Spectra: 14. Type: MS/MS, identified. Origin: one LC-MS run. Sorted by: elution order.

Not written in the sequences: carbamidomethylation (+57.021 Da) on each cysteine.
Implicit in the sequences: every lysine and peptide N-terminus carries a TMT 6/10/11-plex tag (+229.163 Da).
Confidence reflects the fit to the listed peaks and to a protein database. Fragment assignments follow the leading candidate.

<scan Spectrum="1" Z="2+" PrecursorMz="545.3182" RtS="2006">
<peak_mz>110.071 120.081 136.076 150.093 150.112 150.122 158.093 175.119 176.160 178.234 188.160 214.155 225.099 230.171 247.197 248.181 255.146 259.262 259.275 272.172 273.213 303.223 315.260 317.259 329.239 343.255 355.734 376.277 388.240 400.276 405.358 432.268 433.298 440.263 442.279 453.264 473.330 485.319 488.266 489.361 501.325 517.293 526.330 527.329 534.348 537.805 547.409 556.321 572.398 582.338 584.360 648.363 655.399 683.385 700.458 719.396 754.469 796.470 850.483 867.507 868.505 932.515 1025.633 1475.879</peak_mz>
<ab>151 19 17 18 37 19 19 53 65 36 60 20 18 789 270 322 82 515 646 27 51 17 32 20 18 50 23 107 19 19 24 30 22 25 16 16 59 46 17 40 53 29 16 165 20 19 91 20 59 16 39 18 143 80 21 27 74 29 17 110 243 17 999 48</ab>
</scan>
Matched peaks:
* 175.119 = y1
* 272.172 = y2
* 442.279 = y4
* 343.255 = b1
* 501.325 = b3
* 648.363 = b4
* 719.396 = b5
* 158.093 = y1-NH3
* 255.146 = y2-NH3
* 582.338 = y6-CH4SO
* 683.385 = y7-CH4SO
* 584.360 = b4-CH4SO
* 655.399 = b5-CH4SO
* 754.469 = b6-CH4SO
* 315.260 = a1
* 473.330 = a3
* 230.171 = cleaved tag
Ranked matches:
#1 LTGM(ox)AVPR: fairly high

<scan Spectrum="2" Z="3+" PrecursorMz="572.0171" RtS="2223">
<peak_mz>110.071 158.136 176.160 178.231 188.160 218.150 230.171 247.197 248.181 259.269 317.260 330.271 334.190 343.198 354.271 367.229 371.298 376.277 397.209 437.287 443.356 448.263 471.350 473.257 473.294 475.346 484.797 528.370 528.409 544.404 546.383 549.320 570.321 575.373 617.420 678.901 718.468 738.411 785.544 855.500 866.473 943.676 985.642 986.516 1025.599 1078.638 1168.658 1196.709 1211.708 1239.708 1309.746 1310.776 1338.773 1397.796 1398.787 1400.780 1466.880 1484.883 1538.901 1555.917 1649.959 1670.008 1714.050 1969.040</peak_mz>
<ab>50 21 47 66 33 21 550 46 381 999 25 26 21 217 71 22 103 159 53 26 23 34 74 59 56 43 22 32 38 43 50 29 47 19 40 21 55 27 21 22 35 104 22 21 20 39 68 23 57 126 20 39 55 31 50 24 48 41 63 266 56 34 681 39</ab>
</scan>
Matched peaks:
* 376.277 = y1
* 475.346 = y2
* 546.383 = y3
* 617.420 = y4
* 718.468 = y5
* 549.320 = b8++
* 1168.658 = b9
* 1239.708 = b10
* 1338.773 = b11
* 528.370 = y3-H2O
* 570.321 = b3-NH3
* 334.190 = b4-NH3++
* 738.411 = b5-NH3
* 866.473 = b6-NH3
* 1211.708 = a10
* 1310.776 = a11
* 1714.050 = prec
* 230.171 = cleaved tag
Ranked matches:
#1 SNRPAQLTAAVK: fairly high

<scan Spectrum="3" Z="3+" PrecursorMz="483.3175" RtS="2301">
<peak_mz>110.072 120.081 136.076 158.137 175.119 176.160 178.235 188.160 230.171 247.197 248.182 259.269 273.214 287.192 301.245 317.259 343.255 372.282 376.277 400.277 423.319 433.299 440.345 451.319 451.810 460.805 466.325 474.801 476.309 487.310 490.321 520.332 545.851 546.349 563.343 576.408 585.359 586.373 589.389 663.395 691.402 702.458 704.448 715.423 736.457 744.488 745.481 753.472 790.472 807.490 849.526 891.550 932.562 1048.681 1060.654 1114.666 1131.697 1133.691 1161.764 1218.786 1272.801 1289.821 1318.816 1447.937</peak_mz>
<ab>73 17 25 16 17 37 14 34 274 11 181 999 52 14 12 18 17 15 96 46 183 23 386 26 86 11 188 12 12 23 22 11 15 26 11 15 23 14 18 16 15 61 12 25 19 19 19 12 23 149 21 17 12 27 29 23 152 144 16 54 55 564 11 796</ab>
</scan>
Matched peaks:
* 376.277 = y1
* 1048.681 = y5
* 1161.764 = y6
* 287.192 = b1
* 400.277 = b2
* 487.310 = b3
* 586.373 = b4
* 715.423 = b5
* 372.282 = a2
* 230.171 = cleaved tag
Ranked matches:
#1 GLSVEKK: fairly high

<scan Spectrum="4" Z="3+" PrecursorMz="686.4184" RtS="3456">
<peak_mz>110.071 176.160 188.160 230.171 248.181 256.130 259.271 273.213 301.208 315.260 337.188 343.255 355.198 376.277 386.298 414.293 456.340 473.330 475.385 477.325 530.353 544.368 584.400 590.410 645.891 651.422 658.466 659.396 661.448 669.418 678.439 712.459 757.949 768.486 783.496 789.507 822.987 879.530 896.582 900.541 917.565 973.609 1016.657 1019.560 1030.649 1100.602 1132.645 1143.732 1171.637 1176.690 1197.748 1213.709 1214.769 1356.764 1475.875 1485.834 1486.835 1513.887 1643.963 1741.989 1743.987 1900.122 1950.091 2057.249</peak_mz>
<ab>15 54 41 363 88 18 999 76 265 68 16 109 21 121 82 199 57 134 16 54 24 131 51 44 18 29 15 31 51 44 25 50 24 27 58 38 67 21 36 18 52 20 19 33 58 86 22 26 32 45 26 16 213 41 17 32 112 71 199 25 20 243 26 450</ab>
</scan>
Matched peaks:
* 376.277 = y1
* 473.330 = y2
* 544.368 = y3
* 659.396 = y4
* 1016.657 = y5
* 1176.690 = y6
* 1475.875 = y9
* 1643.963 = y11
* 301.208 = b1
* 414.293 = b2
* 669.418 = b5
* 768.486 = b6
* 1513.887 = b10
* 273.213 = a1
* 386.298 = a2
* 2057.249 = prec
* 256.130 = PAS internal
* 355.198 = PASV internal
* 230.171 = cleaved tag
Ranked matches:
#1 AIPASVICKDAPK: high
Likely also present: LIQQAITK [z=2] - b2 456.340, y2 477.325, b3 584.400, y3 590.410, y4 661.448, b4 712.459, b5 783.496, y5 789.507, b6 896.582, y6 917.565, y7 1030.649

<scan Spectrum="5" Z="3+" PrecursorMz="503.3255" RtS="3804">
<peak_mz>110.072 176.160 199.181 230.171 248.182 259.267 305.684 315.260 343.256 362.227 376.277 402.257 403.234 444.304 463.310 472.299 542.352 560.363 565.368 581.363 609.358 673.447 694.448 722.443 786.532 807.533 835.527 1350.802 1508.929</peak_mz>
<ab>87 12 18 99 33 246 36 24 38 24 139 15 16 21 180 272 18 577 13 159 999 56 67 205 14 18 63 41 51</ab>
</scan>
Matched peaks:
* 376.277 = y1
* 463.310 = y2
* 560.363 = y3
* 673.447 = y4
* 786.532 = y5
* 343.256 = b1
* 472.299 = b2
* 609.358 = b3
* 722.443 = b4
* 835.527 = b5
* 542.352 = y3-H2O
* 315.260 = a1
* 444.304 = a2
* 581.363 = a3
* 694.448 = a4
* 807.533 = a5
* 110.072 = imm. H
* 230.171 = cleaved tag
Ranked matches:
#1 IEHILIPSK: high

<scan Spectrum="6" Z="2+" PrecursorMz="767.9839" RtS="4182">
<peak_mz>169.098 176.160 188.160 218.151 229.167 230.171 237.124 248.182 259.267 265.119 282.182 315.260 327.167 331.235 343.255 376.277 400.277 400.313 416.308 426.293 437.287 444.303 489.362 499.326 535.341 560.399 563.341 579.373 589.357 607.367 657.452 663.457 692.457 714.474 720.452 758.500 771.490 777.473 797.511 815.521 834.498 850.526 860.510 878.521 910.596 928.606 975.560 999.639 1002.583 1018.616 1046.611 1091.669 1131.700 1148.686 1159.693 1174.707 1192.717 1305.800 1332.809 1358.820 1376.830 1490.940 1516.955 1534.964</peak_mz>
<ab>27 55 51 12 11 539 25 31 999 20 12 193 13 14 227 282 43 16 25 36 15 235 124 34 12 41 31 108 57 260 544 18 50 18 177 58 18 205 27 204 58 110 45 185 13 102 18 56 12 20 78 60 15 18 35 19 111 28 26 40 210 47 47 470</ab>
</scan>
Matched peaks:
* 376.277 = y1
* 489.362 = y2
* 560.399 = y3
* 657.452 = y4
* 758.500 = y5
* 815.521 = y6
* 928.606 = y7
* 1091.669 = y8
* 1192.717 = y9
* 343.255 = b1
* 444.303 = b2
* 607.367 = b3
* 720.452 = b4
* 777.473 = b5
* 878.521 = b6
* 1046.611 = b8
* 1159.693 = b9
* 797.511 = y6-H2O
* 910.596 = y7-H2O
* 1174.707 = y9-H2O
* 426.293 = b2-H2O
* 589.357 = b3-H2O
* 860.510 = b6-H2O
* 315.260 = a1
* 416.308 = a2
* 579.373 = a3
* 692.457 = a4
* 850.526 = a6
* 1018.616 = a8
* 1131.700 = a9
* 1534.964 = prec
* 169.098 = PA internal
* 237.124 = TY-CO internal
* 265.119 = TY internal
* 282.182 = PAI internal
* 327.167 = GTPA internal
* 230.171 = cleaved tag
Ranked matches:
#1 ITYLGTPAIK: high

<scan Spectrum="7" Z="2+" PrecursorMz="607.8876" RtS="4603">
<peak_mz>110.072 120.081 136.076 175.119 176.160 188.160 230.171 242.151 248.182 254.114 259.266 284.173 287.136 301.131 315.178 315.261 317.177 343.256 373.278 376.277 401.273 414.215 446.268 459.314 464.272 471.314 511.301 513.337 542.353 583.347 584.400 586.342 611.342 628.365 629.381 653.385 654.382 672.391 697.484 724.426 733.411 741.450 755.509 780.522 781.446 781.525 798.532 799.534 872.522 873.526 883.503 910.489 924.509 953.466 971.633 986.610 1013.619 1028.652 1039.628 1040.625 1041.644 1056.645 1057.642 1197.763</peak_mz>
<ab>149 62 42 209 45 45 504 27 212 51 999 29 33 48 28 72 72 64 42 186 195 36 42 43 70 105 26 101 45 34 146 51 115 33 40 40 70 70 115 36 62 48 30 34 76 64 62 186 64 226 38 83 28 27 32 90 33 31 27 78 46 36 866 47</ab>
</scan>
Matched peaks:
* 175.119 = y1
* 872.522 = y8
* 343.256 = b1
* 471.314 = b3
* 584.400 = b4
* 697.484 = b5
* 798.532 = b6
* 287.136 = y2-NH3
* 780.522 = b6-H2O
* 315.261 = a1
* 230.171 = cleaved tag
Ranked matches:
#1 IGALLTIER: fairly high
Likely also present: SFFIGELQM(ox)M(ox)K [z=3] - y1 376.277, b2 464.272, b3 611.342, b4 724.426, b5 781.446, b6 910.489

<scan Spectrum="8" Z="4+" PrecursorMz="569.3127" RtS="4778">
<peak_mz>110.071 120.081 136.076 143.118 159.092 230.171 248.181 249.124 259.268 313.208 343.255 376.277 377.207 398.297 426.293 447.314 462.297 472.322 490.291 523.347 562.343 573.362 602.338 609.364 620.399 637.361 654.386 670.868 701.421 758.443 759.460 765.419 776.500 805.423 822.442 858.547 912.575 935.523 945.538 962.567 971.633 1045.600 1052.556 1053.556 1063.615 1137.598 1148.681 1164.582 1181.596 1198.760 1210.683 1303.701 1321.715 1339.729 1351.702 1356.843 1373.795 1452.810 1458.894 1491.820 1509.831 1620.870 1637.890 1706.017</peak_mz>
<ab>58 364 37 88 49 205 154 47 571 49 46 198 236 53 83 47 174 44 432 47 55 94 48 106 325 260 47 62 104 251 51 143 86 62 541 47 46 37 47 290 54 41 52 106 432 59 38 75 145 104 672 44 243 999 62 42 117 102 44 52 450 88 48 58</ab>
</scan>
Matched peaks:
* 376.277 = y1
* 523.347 = y2
* 620.399 = y3
* 776.500 = y4
* 962.567 = y6
* 1063.615 = y7
* 1210.683 = y8
* 1339.729 = y9
* 1452.810 = y10
* 1509.831 = y11
* 1637.890 = y12
* 377.207 = b1
* 490.291 = b2
* 637.361 = b3
* 765.419 = b4
* 822.442 = b5
* 935.523 = b6
* 945.538 = y6-NH3
* 1045.600 = y7-H2O
* 1321.715 = y9-H2O
* 1491.820 = y11-H2O
* 1620.870 = y12-NH3
* 426.293 = b2-CH4SO
* 573.362 = b3-CH4SO
* 701.421 = b4-CH4SO
* 758.443 = b5-CH4SO
* 1351.702 = b10-H2O
* 462.297 = a2
* 609.364 = a3
* 249.124 = FT internal
* 120.081 = imm. F
* 230.171 = cleaved tag
Ranked matches:
#1 M(ox)IFQGIEFTGERPFK: high

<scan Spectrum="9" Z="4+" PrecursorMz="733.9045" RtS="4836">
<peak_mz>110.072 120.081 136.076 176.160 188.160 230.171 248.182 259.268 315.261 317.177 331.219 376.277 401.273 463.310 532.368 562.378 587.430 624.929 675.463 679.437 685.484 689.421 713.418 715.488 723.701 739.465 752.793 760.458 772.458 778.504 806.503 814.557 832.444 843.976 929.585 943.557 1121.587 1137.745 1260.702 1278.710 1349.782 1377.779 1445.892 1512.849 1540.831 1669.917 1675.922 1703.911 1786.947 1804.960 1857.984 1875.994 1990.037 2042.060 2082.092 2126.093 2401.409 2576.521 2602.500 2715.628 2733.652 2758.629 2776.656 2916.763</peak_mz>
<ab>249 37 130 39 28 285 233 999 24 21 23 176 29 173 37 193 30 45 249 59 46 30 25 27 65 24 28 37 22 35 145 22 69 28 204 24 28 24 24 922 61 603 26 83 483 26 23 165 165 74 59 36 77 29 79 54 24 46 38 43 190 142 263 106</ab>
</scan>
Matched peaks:
* 376.277 = y1
* 463.310 = y2
* 562.378 = y3
* 675.463 = y4
* 806.503 = y5
* 943.557 = y6
* 587.430 = b1
* 715.488 = b2
* 814.557 = b3
* 929.585 = b4
* 1278.710 = b7
* 1377.779 = b8
* 1540.831 = b9
* 1703.911 = b10
* 1804.960 = b11
* 1875.994 = b12
* 1990.037 = b13
* 1260.702 = b7-H2O
* 1786.947 = b11-H2O
* 1857.984 = b12-H2O
* 1349.782 = a8
* 1512.849 = a9
* 1675.922 = a10
* 110.072 = imm. H
* 120.081 = imm. F
* 136.076 = imm. Y
* 230.171 = cleaved tag
Ranked matches:
#1 KQVDFSDVYYTANHMIVSK: high

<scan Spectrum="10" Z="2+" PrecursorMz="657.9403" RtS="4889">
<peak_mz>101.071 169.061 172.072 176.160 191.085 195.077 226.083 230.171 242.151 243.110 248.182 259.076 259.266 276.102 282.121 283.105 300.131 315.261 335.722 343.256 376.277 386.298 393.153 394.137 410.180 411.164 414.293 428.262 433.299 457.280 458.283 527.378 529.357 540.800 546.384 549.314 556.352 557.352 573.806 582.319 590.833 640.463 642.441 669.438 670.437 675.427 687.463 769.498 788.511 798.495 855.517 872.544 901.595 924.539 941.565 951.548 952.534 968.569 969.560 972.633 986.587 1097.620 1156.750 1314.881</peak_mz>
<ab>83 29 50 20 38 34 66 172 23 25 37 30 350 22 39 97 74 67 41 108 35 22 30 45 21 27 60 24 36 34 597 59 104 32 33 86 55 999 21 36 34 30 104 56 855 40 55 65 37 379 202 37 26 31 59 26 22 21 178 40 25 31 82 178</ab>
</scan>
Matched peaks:
* 376.277 = y1
* 433.299 = y2
* 546.384 = y3
* 675.427 = y4
* 788.511 = y5
* 901.595 = y6
* 972.633 = y7
* 343.256 = b1
* 414.293 = b2
* 527.378 = b3
* 640.463 = b4
* 769.498 = b5
* 529.357 = y3-NH3
* 315.261 = a1
* 386.298 = a2
* 1314.881 = prec
* 230.171 = cleaved tag
Ranked matches:
#1 LALIELGK: fairly high

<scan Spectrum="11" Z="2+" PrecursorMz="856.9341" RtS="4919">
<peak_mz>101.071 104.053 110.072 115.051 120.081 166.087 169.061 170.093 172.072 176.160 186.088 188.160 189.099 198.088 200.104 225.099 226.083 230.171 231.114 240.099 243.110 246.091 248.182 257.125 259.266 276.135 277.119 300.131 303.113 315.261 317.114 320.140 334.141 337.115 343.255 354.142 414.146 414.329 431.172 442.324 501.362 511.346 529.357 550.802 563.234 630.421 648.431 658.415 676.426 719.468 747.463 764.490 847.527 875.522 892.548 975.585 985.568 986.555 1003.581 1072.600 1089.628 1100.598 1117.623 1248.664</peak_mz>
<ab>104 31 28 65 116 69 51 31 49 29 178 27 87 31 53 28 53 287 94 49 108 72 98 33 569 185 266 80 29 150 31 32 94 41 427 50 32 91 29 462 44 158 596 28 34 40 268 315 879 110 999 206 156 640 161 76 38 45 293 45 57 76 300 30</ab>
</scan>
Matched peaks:
* 166.087 = y1
* 343.255 = b1
* 442.324 = b2
* 529.357 = b3
* 676.426 = b4
* 747.463 = b5
* 875.522 = b6
* 1003.581 = b7
* 1117.623 = b8
* 1248.664 = b9
* 276.135 = y2-H2O
* 277.119 = y2-NH3
* 334.141 = y3-NH3
* 511.346 = b3-H2O
* 658.415 = b4-H2O
* 985.568 = b7-H2O
* 986.555 = b7-NH3
* 1100.598 = b8-NH3
* 315.261 = a1
* 414.329 = a2
* 501.362 = a3
* 648.431 = a4
* 719.468 = a5
* 847.527 = a6
* 975.585 = a7
* 1089.628 = a8
* 115.051 = GG internal
* 172.072 = GGG internal
* 186.088 = GQ internal
* 200.104 = AQ internal
* 243.110 = QN internal
* 246.091 = NM internal
* 257.125 = QQ internal
* 300.131 = GGGQ internal
* 303.113 = NMG internal
* 431.172 = QNMG internal
* 101.071 = imm. Q
* 104.053 = imm. M
* 120.081 = imm. F
* 230.171 = cleaved tag
Ranked matches:
#1 LVSFAQQNMGGGQF: high

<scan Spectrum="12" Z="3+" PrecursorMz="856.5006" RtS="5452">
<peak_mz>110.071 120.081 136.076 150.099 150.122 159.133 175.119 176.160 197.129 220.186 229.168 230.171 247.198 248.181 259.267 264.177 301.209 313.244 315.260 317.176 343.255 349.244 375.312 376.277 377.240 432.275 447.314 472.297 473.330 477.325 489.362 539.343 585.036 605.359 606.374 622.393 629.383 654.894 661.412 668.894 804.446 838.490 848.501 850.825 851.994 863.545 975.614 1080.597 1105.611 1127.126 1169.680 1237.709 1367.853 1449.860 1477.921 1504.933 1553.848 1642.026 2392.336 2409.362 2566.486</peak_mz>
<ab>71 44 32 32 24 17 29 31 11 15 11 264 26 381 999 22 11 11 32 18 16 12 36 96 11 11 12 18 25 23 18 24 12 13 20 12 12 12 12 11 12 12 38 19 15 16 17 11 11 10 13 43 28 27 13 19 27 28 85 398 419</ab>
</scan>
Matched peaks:
* 376.277 = y1
* 477.325 = y2
* 606.374 = y3
* 848.501 = y5
* 377.240 = b1
* 863.545 = b3
* 432.275 = b3++
* 539.343 = b5++
* 1237.709 = b6
* 668.894 = b7++
* 1449.860 = b8
* 851.994 = b10-NH3++
* 349.244 = a1
* 850.825 = prec-NH3+++
* 120.081 = imm. F
* 230.171 = cleaved tag
Ranked matches:
#1 FKEITCVINRLEETK: fairly high

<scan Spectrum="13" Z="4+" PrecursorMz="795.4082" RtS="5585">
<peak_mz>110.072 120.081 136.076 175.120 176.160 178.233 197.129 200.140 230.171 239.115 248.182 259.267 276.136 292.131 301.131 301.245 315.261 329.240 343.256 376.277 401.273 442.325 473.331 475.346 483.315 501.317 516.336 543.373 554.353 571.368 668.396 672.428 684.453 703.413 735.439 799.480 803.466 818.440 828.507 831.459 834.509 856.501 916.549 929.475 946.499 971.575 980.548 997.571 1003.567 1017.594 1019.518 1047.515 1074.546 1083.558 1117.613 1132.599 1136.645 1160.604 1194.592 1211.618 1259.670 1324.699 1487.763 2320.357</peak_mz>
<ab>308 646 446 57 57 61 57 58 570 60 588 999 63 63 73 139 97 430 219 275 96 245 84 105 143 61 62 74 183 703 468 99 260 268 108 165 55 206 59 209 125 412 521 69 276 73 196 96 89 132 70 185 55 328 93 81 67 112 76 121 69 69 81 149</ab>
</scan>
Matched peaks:
* 376.277 = y1
* 475.346 = y2
* 980.548 = y7
* 329.240 = b1
* 483.315 = b3
* 554.353 = b4
* 668.396 = b5
* 831.459 = b6
* 1074.546 = b8
* 672.428 = y5-CH4SO
* 916.549 = y7-CH4SO
* 1017.594 = y8-CH4SO
* 301.245 = a1
* 803.466 = a6
* 110.072 = imm. H
* 120.081 = imm. F
* 136.076 = imm. Y
* 230.171 = cleaved tag
Ranked matches:
#1 VPGANYQDTFQYLAYHTPFGGM(ox)VK: fairly high

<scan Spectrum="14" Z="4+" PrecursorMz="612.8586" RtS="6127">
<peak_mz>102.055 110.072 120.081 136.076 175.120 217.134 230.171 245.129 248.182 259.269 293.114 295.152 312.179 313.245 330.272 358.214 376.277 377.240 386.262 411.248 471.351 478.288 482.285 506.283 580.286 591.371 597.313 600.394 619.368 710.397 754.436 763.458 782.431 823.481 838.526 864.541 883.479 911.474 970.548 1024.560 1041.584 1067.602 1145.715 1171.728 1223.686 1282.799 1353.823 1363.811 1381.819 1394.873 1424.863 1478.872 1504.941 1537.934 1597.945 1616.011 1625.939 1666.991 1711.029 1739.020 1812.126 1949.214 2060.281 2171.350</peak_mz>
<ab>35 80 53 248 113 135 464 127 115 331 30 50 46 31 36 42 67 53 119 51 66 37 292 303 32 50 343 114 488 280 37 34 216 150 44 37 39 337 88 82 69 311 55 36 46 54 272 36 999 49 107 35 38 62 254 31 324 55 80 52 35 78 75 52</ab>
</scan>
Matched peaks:
* 175.120 = y1
* 312.179 = y2
* 411.248 = y3
* 482.285 = y4
* 597.313 = y5
* 710.397 = y6
* 823.481 = y7
* 970.548 = y8
* 1067.602 = y9
* 1424.863 = y10
* 1537.934 = y11
* 1666.991 = y12
* 377.240 = b1
* 506.283 = b2
* 619.368 = b3
* 782.431 = b4
* 911.474 = b5
* 1024.560 = b6
* 1381.819 = b7
* 1478.872 = b8
* 1625.939 = b9
* 1739.020 = b10
* 295.152 = y2-NH3
* 580.286 = y5-NH3
* 1363.811 = b7-H2O
* 478.288 = a2
* 591.371 = a3
* 754.436 = a4
* 883.479 = a5
* 1353.823 = a7
* 1597.945 = a9
* 1711.029 = a10
* 217.134 = PF-CO internal
* 245.129 = PF internal
* 293.114 = YE internal
* 358.214 = PFI internal
* 471.351 = LK internal
* 600.394 = ELK internal
* 763.458 = YELK internal
* 102.055 = imm. E
* 110.072 = imm. H
* 120.081 = imm. F
* 136.076 = imm. Y
* 230.171 = cleaved tag
Ranked matches:
#1 FELYELKPFIIDAVHR: high

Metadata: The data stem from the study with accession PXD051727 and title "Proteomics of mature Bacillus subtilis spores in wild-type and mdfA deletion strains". Source organism: Bacillus subtilis PY79. Experimental condition: strain: PY79; material: mature spores; extract: high pH reversed-phase peptide fraction; fraction: 7. The proteins had been digested by trypsin. Mass spectrometer: Orbitrap Fusion.